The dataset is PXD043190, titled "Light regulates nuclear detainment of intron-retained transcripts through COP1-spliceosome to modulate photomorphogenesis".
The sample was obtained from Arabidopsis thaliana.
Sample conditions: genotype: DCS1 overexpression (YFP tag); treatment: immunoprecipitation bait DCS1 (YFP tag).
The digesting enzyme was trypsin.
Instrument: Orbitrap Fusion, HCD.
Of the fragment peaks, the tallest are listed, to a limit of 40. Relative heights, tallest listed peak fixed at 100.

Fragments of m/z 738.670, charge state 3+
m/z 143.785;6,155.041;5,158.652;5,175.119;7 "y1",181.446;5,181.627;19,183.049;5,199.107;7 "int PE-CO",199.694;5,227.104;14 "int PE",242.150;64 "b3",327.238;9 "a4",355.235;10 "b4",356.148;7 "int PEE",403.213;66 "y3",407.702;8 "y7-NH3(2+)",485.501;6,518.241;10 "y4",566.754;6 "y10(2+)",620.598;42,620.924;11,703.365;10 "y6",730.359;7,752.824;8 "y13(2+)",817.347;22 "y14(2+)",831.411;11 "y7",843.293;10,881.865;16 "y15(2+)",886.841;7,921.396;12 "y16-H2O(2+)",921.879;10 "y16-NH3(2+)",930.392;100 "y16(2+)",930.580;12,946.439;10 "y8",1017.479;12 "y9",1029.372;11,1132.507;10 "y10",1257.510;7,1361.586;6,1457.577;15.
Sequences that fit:
- AGLLPEEENEDADQGKDPMR, 99%
PTMs: none; Formula: C90H144N26O37S; Share of listed intensity explained: 70%; Measured neutral mass: 2212.988 Da; Order taken from the database: A1-L3, E8-E10, G15-K16, P18-M19